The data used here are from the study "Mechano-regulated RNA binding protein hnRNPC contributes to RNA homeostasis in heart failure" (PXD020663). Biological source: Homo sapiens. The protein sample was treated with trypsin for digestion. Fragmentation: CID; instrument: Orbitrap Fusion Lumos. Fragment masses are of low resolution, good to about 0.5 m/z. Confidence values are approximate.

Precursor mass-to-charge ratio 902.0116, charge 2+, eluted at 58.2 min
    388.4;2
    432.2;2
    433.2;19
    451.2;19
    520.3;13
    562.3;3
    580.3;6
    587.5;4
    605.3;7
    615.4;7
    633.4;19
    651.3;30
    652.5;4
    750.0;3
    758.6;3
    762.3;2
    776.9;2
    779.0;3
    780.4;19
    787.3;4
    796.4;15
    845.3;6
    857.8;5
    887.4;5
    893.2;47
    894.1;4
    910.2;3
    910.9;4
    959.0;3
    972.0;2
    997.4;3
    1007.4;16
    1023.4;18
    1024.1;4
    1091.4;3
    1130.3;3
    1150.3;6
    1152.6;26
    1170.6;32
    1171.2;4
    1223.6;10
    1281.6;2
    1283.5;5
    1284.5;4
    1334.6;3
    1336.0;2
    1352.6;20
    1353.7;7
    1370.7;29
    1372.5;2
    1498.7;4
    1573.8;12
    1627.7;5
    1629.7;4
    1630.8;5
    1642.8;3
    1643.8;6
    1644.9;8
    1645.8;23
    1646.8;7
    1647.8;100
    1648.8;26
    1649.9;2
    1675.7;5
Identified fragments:
| m/z | ion |
|---|---|
| 433.2 | b1 |
| 451.2 | y1 |
| 520.3 | b2 |
| 562.3 | y2-H2O |
| 580.3 | y2 |
| 605.3 | a3 |
| 615.4 | b3-H2O |
| 633.4 | b3 |
| 651.3 | y3 |
| 652.5 | y3 isotope |
| 762.3 | y4-H2O |
| 780.4 | y4 |
| 796.4 | b4 |
| 893.2 | precursor-H2O++ |
| 1007.4 | y6 |
| 1023.4 | b6 |
| 1152.6 | b7 |
| 1170.6 | y7 |
| 1223.6 | b8 |
| 1334.6 | b9-H2O |
| 1352.6 | b9 |
| 1370.7 | y9 |
Ranked matches: {"[TMTpro]-QSIYNLEAEK[TMTpro]": "99%"}
Molecular formula: C68[13C]14H133N15[15N]4O25; Calculated mass: 1802.0071 Da; Mass error: +0.9 ppm; Backbone bonds with an ion: 8 of 9; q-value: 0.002; Protein's organism: Homo sapiens; Precursor neutral mass: 1802.009 Da